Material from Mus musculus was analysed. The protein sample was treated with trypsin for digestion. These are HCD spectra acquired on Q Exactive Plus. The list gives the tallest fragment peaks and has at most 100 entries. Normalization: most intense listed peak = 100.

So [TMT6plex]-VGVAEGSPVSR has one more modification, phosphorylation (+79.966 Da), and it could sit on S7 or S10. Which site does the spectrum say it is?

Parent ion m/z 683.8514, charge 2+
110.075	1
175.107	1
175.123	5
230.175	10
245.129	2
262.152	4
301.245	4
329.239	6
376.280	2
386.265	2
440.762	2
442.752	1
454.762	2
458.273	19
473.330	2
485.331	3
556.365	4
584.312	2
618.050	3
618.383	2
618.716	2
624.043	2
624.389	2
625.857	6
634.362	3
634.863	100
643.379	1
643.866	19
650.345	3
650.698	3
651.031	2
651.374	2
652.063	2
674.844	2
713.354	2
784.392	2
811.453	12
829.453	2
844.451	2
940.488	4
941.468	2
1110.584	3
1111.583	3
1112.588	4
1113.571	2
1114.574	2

Modified at S7: [TMT6plex]-VGVAEGS[Phospho]PVSR. Ion evidence (y2 at 262.152 and y4 at 458.273) fits S7, not S10.

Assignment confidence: 0.99
Marked peaks: 262.152 = y2 +SR | 458.273 = y4 +PV | 329.239 = b1 +[TMT6plex]-V | 386.265 = b2 +G | 485.331 = b3 +V | 556.365 = b4 +A | 245.129 = y2-NH3 | 584.312 = y6-H3PO4 | 713.354 = y7-H3PO4 | 784.392 = y8-H3PO4 | 940.488 = y10-H3PO4 | 811.453 = b7-H3PO4 | 301.245 = a1 | 634.863 = precursor-H3PO4 2+ | 674.844 = precursor-H2O 2+